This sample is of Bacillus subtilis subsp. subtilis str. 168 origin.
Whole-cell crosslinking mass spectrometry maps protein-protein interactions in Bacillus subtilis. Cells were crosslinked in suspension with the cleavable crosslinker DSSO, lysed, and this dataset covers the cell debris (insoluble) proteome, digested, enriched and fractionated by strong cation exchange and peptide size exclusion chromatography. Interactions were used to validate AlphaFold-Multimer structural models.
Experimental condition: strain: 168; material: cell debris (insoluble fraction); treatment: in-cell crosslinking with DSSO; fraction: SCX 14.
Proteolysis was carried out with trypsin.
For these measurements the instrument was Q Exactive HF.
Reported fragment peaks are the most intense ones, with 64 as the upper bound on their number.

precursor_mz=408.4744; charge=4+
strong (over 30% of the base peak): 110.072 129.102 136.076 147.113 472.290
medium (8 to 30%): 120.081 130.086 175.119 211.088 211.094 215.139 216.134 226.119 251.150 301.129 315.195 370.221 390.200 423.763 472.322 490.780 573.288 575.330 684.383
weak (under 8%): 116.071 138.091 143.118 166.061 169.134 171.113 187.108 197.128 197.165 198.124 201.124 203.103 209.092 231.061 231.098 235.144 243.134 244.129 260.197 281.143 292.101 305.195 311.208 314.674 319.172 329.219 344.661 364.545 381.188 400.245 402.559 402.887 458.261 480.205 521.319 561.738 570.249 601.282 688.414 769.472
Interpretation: SKIEDDPARPVYIK
Reliability: high, 99%
Modified residues: none
Precursor error: -2.5 ppm
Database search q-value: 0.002
Protein: Uncharacterized transcriptional regulatory protein YrkP (yrkP, P54443)
Taxon: Bacillus subtilis
Measured neutral mass: 1629.868 Da
Peak annotations: y1+ (147.113), y2+ (260.197), y7++ (423.763), y8++ (472.290), y8+++ (315.195), b2+ (216.134), b3+ (329.219), b4+ (458.261), b5+ (573.288), b6++ (344.661), y1-H2O+ (129.102), y1-NH3+ (130.086), b2-H2O+ (198.124), b3-H2O+ (311.208), internal PARPV (521.319), internal PARPVY (684.383), Imm-Y (136.076)